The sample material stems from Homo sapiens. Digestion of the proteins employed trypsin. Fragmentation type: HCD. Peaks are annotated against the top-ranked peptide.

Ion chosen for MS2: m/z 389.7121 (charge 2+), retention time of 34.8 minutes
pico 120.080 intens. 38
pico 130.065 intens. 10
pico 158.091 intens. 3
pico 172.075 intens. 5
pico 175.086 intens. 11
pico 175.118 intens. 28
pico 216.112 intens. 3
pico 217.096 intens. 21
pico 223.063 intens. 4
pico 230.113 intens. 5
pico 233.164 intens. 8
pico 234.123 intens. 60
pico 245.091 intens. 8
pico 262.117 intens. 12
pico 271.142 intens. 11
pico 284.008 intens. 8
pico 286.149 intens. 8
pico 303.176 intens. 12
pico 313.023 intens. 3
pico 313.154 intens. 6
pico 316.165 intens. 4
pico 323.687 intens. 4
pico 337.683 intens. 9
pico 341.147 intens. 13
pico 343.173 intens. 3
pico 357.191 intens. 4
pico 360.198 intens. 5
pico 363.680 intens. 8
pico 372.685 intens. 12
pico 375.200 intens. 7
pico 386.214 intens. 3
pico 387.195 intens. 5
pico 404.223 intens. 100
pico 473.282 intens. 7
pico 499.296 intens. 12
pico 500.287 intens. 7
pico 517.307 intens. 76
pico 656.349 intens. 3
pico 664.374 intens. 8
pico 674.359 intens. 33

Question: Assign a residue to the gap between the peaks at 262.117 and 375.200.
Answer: Measured gap 113.083 versus residue mass 113.084: a match to leucine or isoleucine (L/I).

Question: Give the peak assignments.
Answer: [(175.118, "y1 +R"), (303.176, "y2 +Q"), (404.223, "y3 +T"), (517.307, "y4 +L"), (664.374, "y5 +F"), (262.117, "b2 +NF"), (375.200, "b3 +L"), (158.091, "y1-NH3"), (286.149, "y2-NH3"), (386.214, "y3-H2O"), (387.195, "y3-NH3"), (499.296, "y4-H2O"), (323.687, "y5-H2O++"), (245.091, "b2-NH3"), (357.191, "b3-H2O"), (234.123, "a2"), (230.113, "internal-TQ"), (120.080, "immonium F")]

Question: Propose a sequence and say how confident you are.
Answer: NFLTQR - 99%